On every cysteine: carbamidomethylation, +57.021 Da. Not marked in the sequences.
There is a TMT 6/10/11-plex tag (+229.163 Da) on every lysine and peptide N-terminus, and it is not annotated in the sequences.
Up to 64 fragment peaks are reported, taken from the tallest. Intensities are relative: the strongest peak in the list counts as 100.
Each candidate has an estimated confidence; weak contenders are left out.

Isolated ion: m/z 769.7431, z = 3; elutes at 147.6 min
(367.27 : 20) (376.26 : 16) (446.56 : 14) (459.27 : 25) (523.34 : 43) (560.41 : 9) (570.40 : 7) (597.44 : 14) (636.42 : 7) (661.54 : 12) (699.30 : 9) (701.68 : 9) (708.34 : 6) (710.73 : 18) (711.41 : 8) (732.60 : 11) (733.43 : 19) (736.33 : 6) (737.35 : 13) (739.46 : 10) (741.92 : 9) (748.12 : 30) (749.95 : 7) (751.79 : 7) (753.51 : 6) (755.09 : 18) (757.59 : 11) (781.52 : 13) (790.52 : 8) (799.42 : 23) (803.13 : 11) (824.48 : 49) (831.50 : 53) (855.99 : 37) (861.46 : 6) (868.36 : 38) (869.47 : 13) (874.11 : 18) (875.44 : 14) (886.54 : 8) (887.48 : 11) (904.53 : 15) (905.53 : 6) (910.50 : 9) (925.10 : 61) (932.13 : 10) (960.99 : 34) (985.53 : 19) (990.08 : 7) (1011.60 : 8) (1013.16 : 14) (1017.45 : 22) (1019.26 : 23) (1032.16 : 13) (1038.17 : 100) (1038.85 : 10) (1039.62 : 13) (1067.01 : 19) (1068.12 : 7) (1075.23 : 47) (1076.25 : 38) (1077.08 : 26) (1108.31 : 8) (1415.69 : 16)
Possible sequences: {"GGDNYRPFCTEALPLLVR": "high, 99%"}
Elemental formula: C100[13C]4H164N27[15N]O29S; Explained intensity: 34%; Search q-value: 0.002; Taxon: Homo sapiens; Cleavage: one end was not made by the enzyme; Order taken from the database: G1-D3, P7-C9
Identified fragments:
- 925.10: y15 2+
- 868.36: y14 2+
- 855.99: b13 2+
- 960.99: b15 2+
- 459.27: b3
- 799.42: b12 2+
- 1017.45: b16 2+
- 1067.01: b17 2+
- 755.09: b11-H2O 2+
- 710.73: y6
- 1415.69: y12
- 904.53: b14 2+
- 597.44: y5
- 875.44: b6-NH3
- 781.52: y7
- 699.30: b10 2+
- 910.50: y8
- 790.52: b12-H2O 2+
- 1011.60: y9
- 736.33: b5

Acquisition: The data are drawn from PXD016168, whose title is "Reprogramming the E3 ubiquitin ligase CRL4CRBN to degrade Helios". The sample was taken from Homo sapiens. Sample details: run type: fraction series; strain: Jurkat; material: cells; health: T-cell acute lymphoblastic leukemia cell line; time: 4 hours; tmt channels: vehicle (DMSO) x3, ALV1 1 µM, ALV2 1 µM; fraction: 4. The digest was prepared with trypsin. MS2 spectra: CID, acquired on Orbitrap Fusion Lumos. Expect fragment mass errors of up to 0.5 m/z.